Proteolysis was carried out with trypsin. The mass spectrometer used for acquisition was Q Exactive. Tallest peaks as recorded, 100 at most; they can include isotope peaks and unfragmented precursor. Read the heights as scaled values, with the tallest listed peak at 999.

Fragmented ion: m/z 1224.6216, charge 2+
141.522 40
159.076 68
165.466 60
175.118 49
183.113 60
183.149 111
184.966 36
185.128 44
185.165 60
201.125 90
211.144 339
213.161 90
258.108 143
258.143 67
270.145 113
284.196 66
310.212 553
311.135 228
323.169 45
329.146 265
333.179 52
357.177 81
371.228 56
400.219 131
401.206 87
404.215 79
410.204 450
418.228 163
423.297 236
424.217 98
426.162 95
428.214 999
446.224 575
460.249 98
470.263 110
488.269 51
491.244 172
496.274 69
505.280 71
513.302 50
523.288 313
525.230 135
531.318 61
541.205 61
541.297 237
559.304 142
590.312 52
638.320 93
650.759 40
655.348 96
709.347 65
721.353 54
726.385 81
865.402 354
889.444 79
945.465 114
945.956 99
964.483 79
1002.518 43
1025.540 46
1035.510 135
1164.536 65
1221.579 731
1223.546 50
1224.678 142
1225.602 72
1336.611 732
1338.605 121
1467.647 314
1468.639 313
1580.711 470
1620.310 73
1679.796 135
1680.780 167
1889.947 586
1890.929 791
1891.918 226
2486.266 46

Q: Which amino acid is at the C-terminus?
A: Residue: lysine (K).

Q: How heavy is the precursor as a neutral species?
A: Subtract 1.00728 from the m/z and multiply the result by 2: 2447.229 Da.

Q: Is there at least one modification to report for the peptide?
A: Yes, the peptide bears deamidation on N12.

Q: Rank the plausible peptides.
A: ASSTVIPIVIMN(deam)GEAVGSMVSAGEK (0.99)

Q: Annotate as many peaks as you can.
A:
333.18 y3
404.22 y4
491.24 y5
590.31 y6
721.35 y7
865.40 y9
964.48 y10
1035.51 y11
1164.54 y12
1221.58 y13
1336.61 y14
1467.65 y15
1580.71 y16
1679.80 y17
1889.95 y19
945.47 y19++
159.08 b2
446.22 b5
559.30 b6
258.14 y2-H2O
329.15 b4-H2O
428.21 b5-H2O
541.30 b6-H2O
418.23 a5
183.11 int TV-H2O
183.15 int IP-CO
185.17 int VI-CO
201.13 int TV
211.14 int IP
213.16 int VI
258.11 int GEA
310.21 int VIP
357.18 int GEAV
423.30 int VIPI
1468.64 y15 iso1

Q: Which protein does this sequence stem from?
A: Phosphotransferase enzyme IIA component PtsA (ptsA, P50829), residues 129 to 153.

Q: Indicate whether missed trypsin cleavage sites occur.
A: No, none.